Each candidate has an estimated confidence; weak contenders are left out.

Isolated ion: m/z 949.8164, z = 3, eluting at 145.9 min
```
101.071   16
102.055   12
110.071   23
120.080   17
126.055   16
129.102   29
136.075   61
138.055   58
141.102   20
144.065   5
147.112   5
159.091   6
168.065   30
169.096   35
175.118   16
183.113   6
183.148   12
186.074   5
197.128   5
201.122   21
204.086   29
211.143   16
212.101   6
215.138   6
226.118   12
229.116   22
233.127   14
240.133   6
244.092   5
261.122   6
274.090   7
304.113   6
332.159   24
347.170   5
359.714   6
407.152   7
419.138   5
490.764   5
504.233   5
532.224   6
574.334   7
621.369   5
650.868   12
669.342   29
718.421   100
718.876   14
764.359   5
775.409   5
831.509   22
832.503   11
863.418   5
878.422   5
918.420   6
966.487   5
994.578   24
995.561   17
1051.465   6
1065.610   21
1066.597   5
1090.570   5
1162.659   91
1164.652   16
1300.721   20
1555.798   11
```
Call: LDSTDIYNELKETYPAYLPLYVAR
Est. probability: 90%
Mods: none
Molecular formula: C132H199N29O41
Theoretical neutral mass: 2846.4378 Da
Mass error: -3.7 ppm
Bonds covered: 11 of 23
Protein: Tripeptidyl-peptidase 2 (Tpp2, Q64514)
Organism: Mus musculus
Annotated peaks:
| m/z | ion |
|---|---|
| 718.421 | y6 |
| 1162.659 | y10 |
| 136.075 | immonium Y |
| 169.096 | int PA |
| 994.578 | y8 |
| 332.159 | int YPA |
| 229.116 | b2 |
| 831.509 | y7 |
| 201.122 | a2 |
| 1065.610 | y9 |
| 141.102 | int PA-CO |
| 211.143 | int LP |
| 175.118 | y1 |
| 233.127 | int YP-CO |
| 183.148 | int LP-CO |
| 102.055 | immonium E |
| 1555.798 | y13 |
| 407.152 | int YNE |
| 261.122 | int YP |
| 532.224 | b5 |
| 304.113 | int DST |
| 1051.465 | b9 |
| 918.420 | b16-H2O++ |
| 359.714 | y6++ |
| 419.138 | int DSTD |
| 244.092 | int NE |
| 621.369 | y5 |

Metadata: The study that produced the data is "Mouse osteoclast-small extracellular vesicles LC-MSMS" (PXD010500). Sample origin: Mus musculus. Sample conditions: strain: RAW264.7; material: small extracellular vesicles from maturing osteoclasts; treatment: RANKL 100 ng/mL and M-CSF 10 ng/mL; medium: alpha-MEM with 10% FBS; extract: 100,000 g pellet, tryptic digest. Digest: trypsin. The spectra were recorded on Q Exactive.